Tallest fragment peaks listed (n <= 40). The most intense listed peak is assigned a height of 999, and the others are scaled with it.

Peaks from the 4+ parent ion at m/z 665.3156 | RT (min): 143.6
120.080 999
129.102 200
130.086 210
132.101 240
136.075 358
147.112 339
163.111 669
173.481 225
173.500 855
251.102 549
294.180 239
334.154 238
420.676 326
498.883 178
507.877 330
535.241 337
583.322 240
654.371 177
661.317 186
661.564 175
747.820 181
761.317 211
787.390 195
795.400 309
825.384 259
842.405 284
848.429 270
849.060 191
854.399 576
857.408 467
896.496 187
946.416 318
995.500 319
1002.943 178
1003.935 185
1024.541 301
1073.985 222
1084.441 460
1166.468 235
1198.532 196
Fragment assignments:
mz,ion
120.080,immonium F
854.399,y23^3
147.112,y1
507.877,b14^3
420.676,b8^2
946.416,b17^2
795.400,y14^2
1024.541,y9
825.384,y22^3
583.322,y5
294.180,y2
1073.985,b20^2
761.317,b14^2
130.086,y1-NH3
129.102,y1-H2O
896.496,y8
1002.943,b18^2
Peptide call: PSDRPGDDTQEEGHIQELAAAFFK
Estimated probability: 99%
PTMs: none
Monoisotopic mass: 2657.2358 Da
Precursor error: -0.9 ppm
Cleavages seen: 13 of 23
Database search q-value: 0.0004
Observed mass: 2657.233 Da
Residues the ladder does not order: D3-D8, T9-Q10, E11-H14, A21-F22

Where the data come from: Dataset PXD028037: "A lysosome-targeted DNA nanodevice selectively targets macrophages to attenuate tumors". The sample was sourced from Mus musculus. Cleavage enzyme: trypsin. Fragmentation: HCD; instrument: Orbitrap Fusion Lumos.